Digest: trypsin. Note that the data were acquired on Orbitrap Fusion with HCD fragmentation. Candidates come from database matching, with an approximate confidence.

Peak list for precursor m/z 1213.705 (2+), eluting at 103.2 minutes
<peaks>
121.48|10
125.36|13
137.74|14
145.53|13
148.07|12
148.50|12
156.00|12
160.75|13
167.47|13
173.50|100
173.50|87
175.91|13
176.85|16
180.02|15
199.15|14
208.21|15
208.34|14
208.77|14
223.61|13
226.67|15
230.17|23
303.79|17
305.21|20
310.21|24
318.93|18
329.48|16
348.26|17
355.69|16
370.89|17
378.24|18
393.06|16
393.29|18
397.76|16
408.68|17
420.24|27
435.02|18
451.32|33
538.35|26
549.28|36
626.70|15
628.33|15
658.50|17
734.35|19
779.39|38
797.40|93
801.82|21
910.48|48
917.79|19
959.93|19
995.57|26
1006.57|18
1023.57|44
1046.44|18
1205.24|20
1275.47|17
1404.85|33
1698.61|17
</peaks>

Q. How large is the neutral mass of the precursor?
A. The expression (m/z − 1.00728) × 2 evaluates to 2425.395 Da.

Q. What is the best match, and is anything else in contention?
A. [TMTpro]-DEFTIIPVLVGALSESK[TMTpro]
Estimated probability: 99%

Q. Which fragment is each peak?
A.
  305.21 whole tag
  310.21 int. IPV
  420.24 b1
  451.32 y1
  538.35 y2
  549.28 b2
  779.39 b4-H2O
  797.40 b4
  910.48 b5
  995.57 y7
  1023.57 b6